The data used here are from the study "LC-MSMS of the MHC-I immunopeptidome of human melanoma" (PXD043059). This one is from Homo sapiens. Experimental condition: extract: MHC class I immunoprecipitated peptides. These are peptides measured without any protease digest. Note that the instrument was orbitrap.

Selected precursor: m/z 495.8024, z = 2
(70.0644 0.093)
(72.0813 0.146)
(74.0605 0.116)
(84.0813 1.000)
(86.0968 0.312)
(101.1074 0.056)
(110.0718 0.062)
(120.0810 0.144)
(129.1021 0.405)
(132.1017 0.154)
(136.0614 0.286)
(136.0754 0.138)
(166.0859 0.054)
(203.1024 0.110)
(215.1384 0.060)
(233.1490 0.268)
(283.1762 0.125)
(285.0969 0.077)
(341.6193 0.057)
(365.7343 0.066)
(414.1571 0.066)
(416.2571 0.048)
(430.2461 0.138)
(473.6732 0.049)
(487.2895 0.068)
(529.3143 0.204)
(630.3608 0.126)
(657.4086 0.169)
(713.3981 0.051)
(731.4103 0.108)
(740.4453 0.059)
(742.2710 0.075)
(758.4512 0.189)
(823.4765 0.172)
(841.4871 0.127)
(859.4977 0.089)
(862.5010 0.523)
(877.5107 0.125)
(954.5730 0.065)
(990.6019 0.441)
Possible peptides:
1. KPGKFVTTL (prob. 99%)
Formula: C47H79N11O12
Calculated mass: 989.5910 Da
Bonds covered: 5 of 8
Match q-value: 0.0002
Source protein: S-adenosylmethionine decarboxylase proenzyme (AMD1, P17707)
Precursor neutral mass: 989.590 Da
Marked peaks:
70.0644 P immonium
72.0813 V immonium
74.0605 T immonium
84.0813 K-NH3 immonium
86.0968 L/I immonium
101.1074 a(1)
120.0810 F immonium
132.1017 y(1)
215.1384 y(2)-H2O
233.1490 y(2)
283.1762 b(3)
430.2461 internal PGKF
487.2895 precursor-NH3²⁺
529.3143 internal PGKFV
630.3608 internal PGKFVT
657.4086 b(6)
740.4453 b(7)-H2O
758.4512 b(7)
841.4871 b(8)-H2O
859.4977 b(8)
862.5010 y(8)
990.6019 precursor